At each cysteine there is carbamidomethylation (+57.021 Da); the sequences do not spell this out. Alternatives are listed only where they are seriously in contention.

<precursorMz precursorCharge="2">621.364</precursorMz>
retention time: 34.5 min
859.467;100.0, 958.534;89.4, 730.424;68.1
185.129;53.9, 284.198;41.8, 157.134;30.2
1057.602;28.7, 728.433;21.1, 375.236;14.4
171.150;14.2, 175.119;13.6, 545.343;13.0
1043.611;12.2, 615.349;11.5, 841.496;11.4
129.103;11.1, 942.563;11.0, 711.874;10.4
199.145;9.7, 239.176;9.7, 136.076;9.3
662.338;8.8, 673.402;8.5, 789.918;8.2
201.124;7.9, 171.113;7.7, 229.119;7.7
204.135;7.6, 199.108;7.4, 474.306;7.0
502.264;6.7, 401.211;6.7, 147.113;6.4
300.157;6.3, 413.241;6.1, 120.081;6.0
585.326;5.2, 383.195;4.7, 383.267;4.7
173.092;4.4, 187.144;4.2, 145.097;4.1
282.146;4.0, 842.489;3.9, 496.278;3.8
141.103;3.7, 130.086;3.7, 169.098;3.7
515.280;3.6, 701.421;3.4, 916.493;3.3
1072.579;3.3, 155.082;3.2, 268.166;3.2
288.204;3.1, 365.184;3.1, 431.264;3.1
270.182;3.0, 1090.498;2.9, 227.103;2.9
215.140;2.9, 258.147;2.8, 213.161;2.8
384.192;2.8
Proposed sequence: ALVVEGQAVSLR
Posterior probability: 99%
Other candidates: none close
PTMs: none
Molecular formula: C54H96N16O17
Cleavages seen: 10 of 11
Species: Homo sapiens
Residues whose order the peaks leave open: A1-L2
Identified fragments:
mz,ion
157.134,a2
171.113,int(AV)
171.150,int(VV-CO)
175.119,y1
185.129,b2
199.145,int(VV)
201.124,int(SL)
213.161,int(LV)
229.119,int(VE)
258.147,int(AVS)
284.198,b3
288.204,y2
375.236,y3
383.267,b4
474.306,y4
545.343,y5
673.402,y6
730.424,y7
859.467,y8
958.534,y9
1057.602,y10

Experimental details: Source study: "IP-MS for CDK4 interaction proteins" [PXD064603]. This sample is of Homo sapiens origin. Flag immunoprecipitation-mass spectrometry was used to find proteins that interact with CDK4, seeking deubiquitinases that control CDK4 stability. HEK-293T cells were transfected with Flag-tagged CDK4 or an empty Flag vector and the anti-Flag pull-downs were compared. HEK-293T cells transfected with Flag-CDK4 or Flag empty vector for 48 h, NP-40 lysis, Flag M2-agarose immunoprecipitation, SDS-PAGE, in-gel digestion; Orbitrap Fusion Lumos LC-MS/MS. Sample details: strain: HEK-293T; material: cells; genotype: Flag-CDK4 overexpression; treatment: anti-Flag immunoprecipitation; time: 48 h after transfection; extract: Flag M2-agarose pull-down, SDS-PAGE. Proteolysis was carried out with trypsin. MS2 spectra: HCD, acquired on Orbitrap Fusion Lumos.